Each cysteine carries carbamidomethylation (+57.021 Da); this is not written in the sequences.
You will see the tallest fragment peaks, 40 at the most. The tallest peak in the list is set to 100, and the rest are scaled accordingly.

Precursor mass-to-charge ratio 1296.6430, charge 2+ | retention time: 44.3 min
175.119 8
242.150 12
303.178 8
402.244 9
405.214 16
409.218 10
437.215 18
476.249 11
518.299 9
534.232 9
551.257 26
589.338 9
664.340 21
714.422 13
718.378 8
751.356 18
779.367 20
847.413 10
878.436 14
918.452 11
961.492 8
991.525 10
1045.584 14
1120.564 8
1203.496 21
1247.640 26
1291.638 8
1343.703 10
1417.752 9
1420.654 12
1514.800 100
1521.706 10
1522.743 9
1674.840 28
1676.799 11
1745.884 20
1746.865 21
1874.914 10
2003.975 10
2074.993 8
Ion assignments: y1+ +R at 175.119 | y2+ +Q at 303.178 | y3+ +V at 402.244 | y6+ +AQL at 714.422 | y9+ +TMV at 1045.584 | y11+ +SD at 1247.640 | y13+ +GI at 1417.752 | y14+ +P at 1514.800 | y15+ +C at 1674.840 | y16+ +A at 1745.884 | y17+ +E at 1874.914 | y18+ +E at 2003.975 | y19+ +A at 2074.993 | b3+ +GAI at 242.150 | b4+ +Y at 405.214 | b5+ +L at 518.299 | b6+ +A at 589.338 | b7+ +E at 718.378 | b8+ +E at 847.413 | b9+ +A at 918.452 | y12-NH3+ at 1343.703
Peptide matches:
1. GAIYLAEEACPGISDTMVAQLVQR (confidence 99%)
Modified residues: only the fixed ones | Molecular formula: C111H182N30O37S2 | Calculated mass: 2591.2724 Da | Share of listed intensity explained: 57% | Bonds covered: 15 of 23 | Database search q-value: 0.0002 | Protein's organism: Homo sapiens | Measured neutral mass: 2591.271 Da | Residues the ladder does not order: G1-I3, G12-I13, S14-D15, T16-V18, A19-L21

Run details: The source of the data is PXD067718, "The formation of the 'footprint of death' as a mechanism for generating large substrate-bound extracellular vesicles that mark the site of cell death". Species sampled: Homo sapiens. The study describes a substrate-bound membranous 'footprint of death' (FOOD) left by retracting apoptotic cells, which vesicularises into large extracellular vesicles. Label-free proteomics compared proteins in FOOD enriched in situ from A431 cells after apoptosis induction with proteins in apoptotic cells. Each sample was separated by gel electrophoresis into 10 bands analysed separately. Sample details: strain: A431; treatment: BH3-mimetic cocktail (ABT-737 plus S63845); dose: 2.5 µM ABT-737, 0.5 µM S63845. Enzymatic digestion was performed using trypsin. MS/MS on Orbitrap Eclipse, fragmentation by HCD.